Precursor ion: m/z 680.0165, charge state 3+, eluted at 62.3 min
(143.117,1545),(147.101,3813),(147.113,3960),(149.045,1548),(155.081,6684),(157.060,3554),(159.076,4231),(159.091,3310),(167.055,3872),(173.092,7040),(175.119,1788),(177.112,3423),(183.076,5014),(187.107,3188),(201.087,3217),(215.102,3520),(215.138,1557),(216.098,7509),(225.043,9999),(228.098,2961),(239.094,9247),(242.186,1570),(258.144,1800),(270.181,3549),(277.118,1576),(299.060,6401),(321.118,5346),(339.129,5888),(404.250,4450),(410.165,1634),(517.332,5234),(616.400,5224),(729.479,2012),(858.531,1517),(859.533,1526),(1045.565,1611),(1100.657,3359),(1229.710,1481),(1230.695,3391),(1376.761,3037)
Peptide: EASSASQFEELEIVLKEK at M+1 [90%]
PTMs: none
Bonds covered: 10 of 17
Protein match: Kinectin (KTN1, Q86UP2)
Taxon: Homo sapiens
Measured neutral mass: 2037.028 Da (M+1 peak)
Identified fragments: 147.11 -> y1; 404.25 -> y3; 517.33 -> y4; 616.40 -> y5; 729.48 -> y6; 858.53 -> y7; 1100.66 -> y9; 1229.71 -> y10; 1376.76 -> y11; 201.09 -> b2; 258.14 -> y2-H2O; 183.08 -> b2-H2O; 173.09 -> a2; 859.53 -> y7 13C

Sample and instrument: Derived from Homo sapiens. Conditions of this sample: strain: HEK293; material: NOX4 co-immunoprecipitate from cell lysate; treatment: bait: anti-NOX4 antibody; mixed: NOX4 overexpressing versus control HEK293 cells; fraction: gel slice 07. Digested with trypsin. Which fragmentation method? HCD.